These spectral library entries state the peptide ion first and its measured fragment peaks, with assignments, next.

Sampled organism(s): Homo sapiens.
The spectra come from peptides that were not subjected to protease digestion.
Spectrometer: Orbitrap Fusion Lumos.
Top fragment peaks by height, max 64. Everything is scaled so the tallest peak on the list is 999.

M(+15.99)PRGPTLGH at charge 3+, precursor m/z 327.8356
110.071 : 804 = H immonium
120.080 : 91
128.106 : 79
132.600 : 42
136.075 : 73
155.105 : 74
156.076 : 999 = y1
161.087 : 83
167.092 : 70
169.102 : 69
183.616 : 108
195.087 : 155 = y2-H2O
197.613 : 56
205.145 : 316
209.613 : 109
213.098 : 660 = y2
223.629 : 52
230.139 : 57
232.141 : 95
237.134 : 41
247.166 : 150
257.196 : 151
276.148 : 75
282.665 : 62
285.479 : 48
287.658 : 50
288.173 : 81
291.167 : 100
291.827 : 44
294.823 : 51
296.662 : 41
315.843 : 57
326.181 : 208 = y3
331.196 : 53
338.180 : 86
345.194 : 59
347.721 : 123
349.160 : 59
353.204 : 63
366.188 : 235
367.718 : 73
369.206 : 72 = y7++
377.192 : 124
381.716 : 152
394.221 : 66 = b4-CH4SO
404.731 : 88
417.731 : 207 = y8++
427.228 : 153 = y4
430.226 : 48
458.217 : 74 = b4
509.281 : 50 = int. PRGPT
532.370 : 727
532.878 : 54
575.294 : 63
594.371 : 126
617.325 : 94
622.366 : 84 = int. PRGPTL
651.390 : 65
677.406 : 191
679.388 : 275
686.419 : 45
780.433 : 230
899.481 : 99
917.490 : 683
ID confidence: 99%

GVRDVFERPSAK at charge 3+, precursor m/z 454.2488
101.107 : 10 = K immonium
120.081 : 22 = F immonium
129.102 : 262 = a2
130.086 : 54 = y1-NH3
147.113 : 49 = y1
197.164 : 23
234.144 : 20
402.233 : 10 = y4
404.250 : 31
422.760 : 32
428.225 : 37 = b4
433.244 : 13
451.301 : 20
467.260 : 27 = y8++
499.297 : 24 = a5
503.317 : 36
527.293 : 24 = b5
563.293 : 10 = b10-H2O++
563.794 : 18
616.331 : 32
646.364 : 13 = a6
666.381 : 179
674.359 : 20 = b6
687.378 : 14 = y6
688.446 : 10
779.466 : 121
890.532 : 99
907.559 : 220
959.501 : 75 = b8
1080.584 : 24
1115.589 : 45 = a10
1143.589 : 100 = b10
1168.621 : 27
1184.616 : 22
1186.631 : 571 = y10-H2O
1196.609 : 14 = b11-H2O
1214.625 : 214 = b11
1232.639 : 219
1342.715 : 29
1360.728 : 999 = precursor
ID confidence: 99%

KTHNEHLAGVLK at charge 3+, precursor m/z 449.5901
106.066 : 76
122.081 : 45
129.102 : 830 = y1-H2O
130.086 : 152 = y1-NH3
136.075 : 36
139.112 : 54
147.113 : 254 = y1
157.122 : 163
172.097 : 644
185.165 : 71
196.096 : 42
206.154 : 874
219.135 : 100
224.164 : 289
226.155 : 80
239.113 : 45
260.196 : 77 = y2
310.200 : 229
328.211 : 999
351.669 : 57
365.666 : 42 = b6-NH3++
374.178 : 78 = b6++
377.672 : 73
391.668 : 73
416.723 : 53
431.273 : 46
441.233 : 54
445.769 : 55
466.240 : 90 = b8++
486.238 : 69 = b9-NH3++
487.323 : 100 = y5
508.802 : 56
513.812 : 136
530.291 : 77
543.830 : 43
544.286 : 90 = b10++
559.810 : 43
578.333 : 63
597.310 : 72
600.408 : 58 = y6
601.328 : 54 = y11-NH3++
609.373 : 33
614.338 : 38
645.274 : 99
711.352 : 54
719.355 : 111 = a6
747.352 : 33 = b6
791.447 : 34
955.539 : 163
959.473 : 34
980.548 : 60 = y9
988.497 : 327 = b9
1017.600 : 148
1021.331 : 33
1042.548 : 50
1054.608 : 164
1117.612 : 238 = y10
1132.605 : 421
1218.653 : 259 = y11
1245.688 : 284
1283.749 : 291
1328.810 : 85
1329.719 : 270
1346.747 : 445 = precursor
ID confidence: 99%

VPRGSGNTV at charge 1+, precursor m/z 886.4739
113.204 : 21
115.086 : 21
119.583 : 20
121.816 : 24
129.102 : 31
129.185 : 27
139.492 : 27
141.067 : 25
149.037 : 49
149.058 : 102
149.068 : 53
169.133 : 45 = a2
171.702 : 28
176.333 : 29
197.852 : 34
203.562 : 32
229.740 : 32
311.206 : 42
336.203 : 45
339.077 : 36
353.229 : 108 = b3
483.468 : 53
554.310 : 61 = b6
571.331 : 62
651.320 : 101 = b7-NH3
662.280 : 52
690.355 : 128 = y7
706.650 : 65
752.367 : 68 = b8-NH3
753.355 : 85
769.395 : 137 = b8
770.380 : 234 = y8-NH3
787.404 : 999 = y8
842.447 : 230
868.458 : 277 = precursor-H2O
869.447 : 369 = precursor-NH3
ID confidence: 99%

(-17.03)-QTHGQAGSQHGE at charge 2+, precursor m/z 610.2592
110.071 : 57 = H immonium
122.081 : 20
178.151 : 40
234.721 : 12
238.661 : 14
239.094 : 22
299.061 : 27
322.150 : 18 = a3
342.139 : 49 = y3
350.145 : 32 = b3
355.069 : 157
373.078 : 23
407.165 : 24 = b4
494.221 : 30
535.225 : 56 = b5
536.732 : 33 = b11++
601.745 : 15 = precursor-NH3++
602.240 : 24
606.262 : 50 = b6
614.250 : 51 = y6
685.289 : 27 = y7
714.642 : 24
870.369 : 55 = y9
878.372 : 64 = b9
1007.424 : 109 = y10
1015.431 : 95 = b10
1027.005 : 28
1027.144 : 36
1201.497 : 109
1219.504 : 999 = precursor
ID confidence: 99%